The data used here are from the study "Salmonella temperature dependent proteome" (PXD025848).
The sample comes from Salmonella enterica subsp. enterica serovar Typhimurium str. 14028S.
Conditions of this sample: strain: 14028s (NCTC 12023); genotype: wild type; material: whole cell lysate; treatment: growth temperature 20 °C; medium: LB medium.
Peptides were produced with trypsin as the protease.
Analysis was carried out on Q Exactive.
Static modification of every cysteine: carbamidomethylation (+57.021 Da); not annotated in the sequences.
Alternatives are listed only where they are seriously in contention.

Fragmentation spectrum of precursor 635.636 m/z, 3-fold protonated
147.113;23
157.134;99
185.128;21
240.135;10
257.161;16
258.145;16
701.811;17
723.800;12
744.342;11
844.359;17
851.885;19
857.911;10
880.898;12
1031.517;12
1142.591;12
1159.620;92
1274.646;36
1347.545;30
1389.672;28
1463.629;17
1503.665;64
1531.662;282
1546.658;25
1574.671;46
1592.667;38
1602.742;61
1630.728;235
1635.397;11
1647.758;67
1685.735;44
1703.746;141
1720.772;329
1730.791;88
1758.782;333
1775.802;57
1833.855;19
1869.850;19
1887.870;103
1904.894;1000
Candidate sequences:
1) AISEDDDRRSQEEVQK - 0.99
Chemical formula: C75H125N25O33
Theoretical neutral mass: 1903.8872 Da
Order taken from the database: S3-D5, R8-E12
Identified fragments: {"y1": 147.11, "a2": 157.13, "b2": 185.13, "y2-H2O": 257.16, "y2-NH3": 258.15, "b12++": 701.81, "y12-NH3++": 744.34, "y14-H2O++": 851.89, "y9-NH3": 1142.59, "y9": 1159.62, "y10": 1274.65, "y11": 1389.67, "a13": 1503.67, "b13": 1531.66, "a14": 1602.74, "b14": 1630.73, "y14-NH3": 1703.75, "y14": 1720.77, "a15": 1730.79, "b15": 1758.78, "y15": 1833.86, "prec": 1904.89}